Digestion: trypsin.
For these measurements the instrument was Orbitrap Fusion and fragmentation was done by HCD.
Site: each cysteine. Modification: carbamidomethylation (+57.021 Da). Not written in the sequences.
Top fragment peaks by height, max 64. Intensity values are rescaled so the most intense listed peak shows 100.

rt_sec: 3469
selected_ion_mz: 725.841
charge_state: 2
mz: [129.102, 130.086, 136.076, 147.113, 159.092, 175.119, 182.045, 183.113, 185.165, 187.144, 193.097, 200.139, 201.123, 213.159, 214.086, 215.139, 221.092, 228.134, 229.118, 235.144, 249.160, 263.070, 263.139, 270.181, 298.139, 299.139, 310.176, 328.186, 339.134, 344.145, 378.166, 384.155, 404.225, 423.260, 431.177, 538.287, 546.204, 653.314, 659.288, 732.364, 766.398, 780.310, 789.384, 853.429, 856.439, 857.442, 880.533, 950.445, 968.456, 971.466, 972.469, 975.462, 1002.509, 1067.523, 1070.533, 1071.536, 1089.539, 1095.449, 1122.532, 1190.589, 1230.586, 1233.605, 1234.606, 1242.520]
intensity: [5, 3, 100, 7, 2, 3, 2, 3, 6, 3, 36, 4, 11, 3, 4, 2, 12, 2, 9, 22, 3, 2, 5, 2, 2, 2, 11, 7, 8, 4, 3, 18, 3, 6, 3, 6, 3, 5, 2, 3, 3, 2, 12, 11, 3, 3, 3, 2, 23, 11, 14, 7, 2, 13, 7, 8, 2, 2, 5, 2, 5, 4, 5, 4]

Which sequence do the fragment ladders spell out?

Precursor m/z 725.841, charge 2+, neutral mass 1449.667 Da.

y series, C-terminal residue first, counted from water plus a proton (19.018):
y1 147.113: +128.095 = K
y2 310.176: +163.063 = Y
y3 423.260: +113.084 = L/I
y4 538.287: +115.027 = D
y5 653.314: +115.027 = D
y6 766.398: +113.084 = L/I
y7 853.429: +87.031 = S
y8 968.456: +115.027 = D
y9 1067.523: +99.067 = V
y10 1230.586: +163.063 = Y
From the final y ion to the whole peptide (MH+): 220.09 = a gap that may be G + Y (this step gives no order)

The b ladder begins at 1.007 (a proton) and is read from the N-terminus:
b2 221.092: +220.085 = a gap that may be G + Y (this step gives no order)
b3 384.155: +163.063 = Y

Putting the steps together: (220.085 Da)YVDSLDDLYK. This is not a full sequence. Leu and Ile weigh the same, so both are written L.

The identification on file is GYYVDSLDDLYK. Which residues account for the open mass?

The gap of 220.085 is GY, calculated 220.085.
Calculated mass 1449.666 Da; observed 1449.667 Da.

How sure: 99%
Assignments: 129.102 [y1-H2O], 130.086 [y1-NH3], 136.076 [imm Y], 147.113 [y1], 183.113 [int SL-H2O], 193.097 [a2], 201.123 [int SL], 221.092 [b2], 229.118 [int LD], 235.144 [int YV-CO], 263.139 [int YV], 310.176 [y2], 344.145 [int LDD], 378.166 [int YVD], 384.155 [b3], 423.260 [y3], 431.177 [int DSLD], 538.287 [y4], 653.314 [y5], 766.398 [y6], 853.429 [y7], 950.445 [y8-H2O], 968.456 [y8], 1067.523 [y9], 1230.586 [y10]